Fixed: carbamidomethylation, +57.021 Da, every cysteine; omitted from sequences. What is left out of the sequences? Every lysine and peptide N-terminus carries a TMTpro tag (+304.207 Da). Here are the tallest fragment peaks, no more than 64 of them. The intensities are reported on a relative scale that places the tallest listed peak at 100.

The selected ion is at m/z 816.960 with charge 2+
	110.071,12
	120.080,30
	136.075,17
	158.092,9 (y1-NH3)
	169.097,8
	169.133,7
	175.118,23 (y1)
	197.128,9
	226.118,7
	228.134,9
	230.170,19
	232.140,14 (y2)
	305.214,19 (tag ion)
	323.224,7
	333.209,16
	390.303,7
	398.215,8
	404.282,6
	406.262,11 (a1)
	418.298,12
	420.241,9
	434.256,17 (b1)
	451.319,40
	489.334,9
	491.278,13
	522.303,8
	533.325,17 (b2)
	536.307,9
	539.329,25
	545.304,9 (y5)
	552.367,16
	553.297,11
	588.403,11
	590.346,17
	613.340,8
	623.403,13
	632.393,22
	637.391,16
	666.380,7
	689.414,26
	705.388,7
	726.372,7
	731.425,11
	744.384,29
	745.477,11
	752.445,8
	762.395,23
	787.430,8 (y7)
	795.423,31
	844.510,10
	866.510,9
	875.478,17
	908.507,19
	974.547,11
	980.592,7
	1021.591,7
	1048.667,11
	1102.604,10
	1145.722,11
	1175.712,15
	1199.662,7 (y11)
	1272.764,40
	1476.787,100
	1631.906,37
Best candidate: EVLAELEALEGR
Assignment confidence: 0.90
Modified residues: only the fixed ones
Theoretical neutral mass: 1631.9055 Da
Share of listed intensity explained: 13%
Species: Mus musculus
Observed mass: 1631.905 Da
Probable co-eluting peptide: TM(+15.99)LELLNQLDGFEATK/3 at m/z 816.45, with y1 451.32, y2 552.37, b2 553.30, y3 623.40, b3 666.38, y4 752.45, b4 795.42, b5 908.51, b6 1021.59

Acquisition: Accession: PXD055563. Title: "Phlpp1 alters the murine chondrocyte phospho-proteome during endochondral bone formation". Biological source: Mus musculus. Recorded for this sample: material: chondrocytes; extract: total protein (unenriched); fraction: 05. Peptides were produced with trypsin as the protease. Instrument = Orbitrap Fusion Lumos.